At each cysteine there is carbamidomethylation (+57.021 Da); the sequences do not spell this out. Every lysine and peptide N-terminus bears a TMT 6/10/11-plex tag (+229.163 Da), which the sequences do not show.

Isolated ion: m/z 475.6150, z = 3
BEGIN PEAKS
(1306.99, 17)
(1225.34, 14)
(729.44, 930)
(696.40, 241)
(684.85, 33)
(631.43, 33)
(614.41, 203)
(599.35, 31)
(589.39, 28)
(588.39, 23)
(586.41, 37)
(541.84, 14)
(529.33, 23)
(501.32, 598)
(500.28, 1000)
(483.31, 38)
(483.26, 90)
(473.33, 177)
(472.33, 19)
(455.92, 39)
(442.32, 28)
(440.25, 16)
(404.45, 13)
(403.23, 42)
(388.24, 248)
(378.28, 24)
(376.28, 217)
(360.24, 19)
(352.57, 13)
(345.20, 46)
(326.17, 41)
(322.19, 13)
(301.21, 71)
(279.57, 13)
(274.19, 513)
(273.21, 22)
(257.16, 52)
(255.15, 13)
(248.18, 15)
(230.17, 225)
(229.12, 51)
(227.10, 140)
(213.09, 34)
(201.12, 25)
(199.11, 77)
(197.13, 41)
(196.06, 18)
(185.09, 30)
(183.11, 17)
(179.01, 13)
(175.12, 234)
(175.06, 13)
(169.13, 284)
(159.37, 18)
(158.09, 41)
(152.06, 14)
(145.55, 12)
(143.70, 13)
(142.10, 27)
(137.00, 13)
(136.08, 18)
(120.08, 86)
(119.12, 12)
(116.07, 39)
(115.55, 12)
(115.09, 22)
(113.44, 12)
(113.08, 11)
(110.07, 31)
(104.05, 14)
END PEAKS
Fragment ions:
175.12: y1 +R
274.19: y2 +V
403.23: y3 +E
500.28: y4 +P
599.35: y5 +V
696.40: y6 +P
301.21: b1 +A
388.24: b2 +S
501.32: b3 +L
614.41: b4 +L
729.44: b5 +D
158.09: y1-NH3
257.16: y2-NH3
483.26: y4-NH3
483.31: b3-H2O
273.21: a1
360.24: a2
473.33: a3
586.41: a4
169.13: PV-CO internal
183.11: SL-H2O internal
185.09: DP-CO internal
197.13: PV internal
199.11: PE-CO internal
201.12: SL internal
213.09: DP internal
227.10: PE internal
229.12: LD internal
326.17: LDP internal
230.17: tag ion
Best match: ASLLDPVPEVR
Confidence: 99%
Theoretical neutral mass: 1423.8238 Da
Mass error: -0.4 ppm
Bond coverage: 10 of 10
Protein: Stalled ribosome sensor GCN1 (GCN1, Q92616)
Observed mass: 1423.823 Da

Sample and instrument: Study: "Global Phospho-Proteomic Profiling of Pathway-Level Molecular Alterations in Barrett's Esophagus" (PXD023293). The sample was prepared from Homo sapiens. The enzyme used for digestion was trypsin. The measurements were made on Q Exactive HF-X. Peaks come from MaxQuant's processed lists, in which most multiply charged fragments are given as 1+.